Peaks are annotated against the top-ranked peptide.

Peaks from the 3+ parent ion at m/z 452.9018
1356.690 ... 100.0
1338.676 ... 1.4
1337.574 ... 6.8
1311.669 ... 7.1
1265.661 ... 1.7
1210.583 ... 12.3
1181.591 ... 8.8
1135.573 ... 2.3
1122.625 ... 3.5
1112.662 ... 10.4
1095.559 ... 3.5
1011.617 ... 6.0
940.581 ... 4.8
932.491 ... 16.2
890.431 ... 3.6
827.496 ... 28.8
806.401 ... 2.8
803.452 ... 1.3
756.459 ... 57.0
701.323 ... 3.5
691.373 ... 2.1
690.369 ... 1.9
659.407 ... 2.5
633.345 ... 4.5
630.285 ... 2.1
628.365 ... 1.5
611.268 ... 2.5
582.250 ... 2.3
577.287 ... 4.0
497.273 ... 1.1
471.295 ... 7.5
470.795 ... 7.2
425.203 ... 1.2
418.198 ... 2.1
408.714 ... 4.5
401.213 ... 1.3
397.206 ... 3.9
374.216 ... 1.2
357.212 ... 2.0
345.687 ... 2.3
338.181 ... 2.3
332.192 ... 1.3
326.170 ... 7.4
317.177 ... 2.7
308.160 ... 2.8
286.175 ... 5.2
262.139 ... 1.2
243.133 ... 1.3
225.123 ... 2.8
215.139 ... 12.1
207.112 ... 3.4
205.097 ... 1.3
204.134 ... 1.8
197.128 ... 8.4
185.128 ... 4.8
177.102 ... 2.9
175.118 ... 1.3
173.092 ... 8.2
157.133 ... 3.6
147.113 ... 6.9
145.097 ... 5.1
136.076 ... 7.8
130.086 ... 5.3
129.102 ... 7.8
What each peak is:
147.113	y1
262.139	y2
425.203	y3
577.287	b4
690.369	b5
345.687	b5(2+)
803.452	b6
932.491	b7
1095.559	b8
1210.583	b9
129.102	y1-H2O
130.086	y1-NH3
1356.690	precursor
136.076	immonium Y
Candidate sequences:
- H[+57.0215]RPELIEYDK (prob. 20%)
- HRPE[+57.0215]LIEYDK (prob. 10%)
- HRPELIE[+57.0215]YDK (prob. 5%)
The site of the modification is ambiguous.
Precursor neutral mass: 1355.684 Da

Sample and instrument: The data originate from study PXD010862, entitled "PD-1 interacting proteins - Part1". Sample source (organism): Mus musculus. Short-term expanded CD4+ T cells were lysed in n-dodecyl-β-maltoside buffer. Affinity purification was on Strep-Tactin beads with D-biotin elution, then tryptic digestion. Analysis was on an Orbitrap Fusion Lumos using DDA HCD for the spectral library and SWATH-MS for quantification. Conditions of this sample: material: CD4+ effector T cells; extract: Strep-Tactin affinity purification of PD-1 complexes. Digestion was done with trypsin. The experiment used Orbitrap Fusion Lumos as its mass spectrometer. The software merged each recognised isotope cluster into one peak at charge 1.